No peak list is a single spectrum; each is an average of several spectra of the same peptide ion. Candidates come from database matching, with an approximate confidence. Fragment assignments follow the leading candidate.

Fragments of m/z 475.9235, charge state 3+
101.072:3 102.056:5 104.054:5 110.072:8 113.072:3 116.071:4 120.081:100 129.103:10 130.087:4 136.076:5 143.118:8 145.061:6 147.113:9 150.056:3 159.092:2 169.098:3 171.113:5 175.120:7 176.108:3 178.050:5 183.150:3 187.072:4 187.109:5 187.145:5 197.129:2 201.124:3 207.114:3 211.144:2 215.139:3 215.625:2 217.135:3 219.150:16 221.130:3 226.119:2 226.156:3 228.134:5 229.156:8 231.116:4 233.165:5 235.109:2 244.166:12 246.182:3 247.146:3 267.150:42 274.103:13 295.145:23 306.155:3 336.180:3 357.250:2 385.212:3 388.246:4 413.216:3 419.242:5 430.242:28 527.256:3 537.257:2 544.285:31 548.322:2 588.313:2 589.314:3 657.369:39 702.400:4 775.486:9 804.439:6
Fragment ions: 102.056 -> E immonium, 104.054 -> M immonium, 110.072 -> H immonium, 120.081 -> F immonium, 129.103 -> y1-H2O, 130.087 -> y1-NH3, 147.113 -> y1, 219.150 -> a2, 226.156 -> y2-H2O, 244.166 -> y2, 247.146 -> b2, 274.103 -> internal-SGE, 306.155 -> internal-PAH, 357.250 -> y3, 388.246 -> y7++, 419.242 -> internal-PAHI, 775.486 -> y7
Plausible peptides:
#1 VFSGEMPAHILPK, very likely, 90%
Modifications: none | Chemical formula: C66H104N16O17S | Calculated mass: 1424.7486 Da | Bonds covered: 5 of 12 | Order not fixed by the main ion series: V1-F2, S3-M6, P7-I10

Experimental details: Organism: Escherichia coli. Fragmentation | HCD.